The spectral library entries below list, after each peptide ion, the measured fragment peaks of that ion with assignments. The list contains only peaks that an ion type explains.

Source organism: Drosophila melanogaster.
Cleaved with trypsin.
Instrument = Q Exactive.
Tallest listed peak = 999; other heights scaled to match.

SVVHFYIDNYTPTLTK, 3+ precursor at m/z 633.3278
1075.527|112 <b9+>
733.359|300 <b6+>
660.393|371 <y6+>
570.303|138 <b5+>
559.344|629 <y5+>
462.290|48 <y4+>
423.237|68 <b4+>
413.239|84 <TPTL internal>
361.244|53 <y3+>
300.155|45 <TPT internal>
248.159|60 <y2+>
187.108|55 <b2+>
159.112|104 <a2+>
147.113|141 <y1+>
136.076|999 <immonium Y>
130.086|40 <y1-NH3+>
129.102|121 <y1-H2O+>
120.081|176 <immonium F>
110.072|166 <immonium H>
Probability correct: 0.99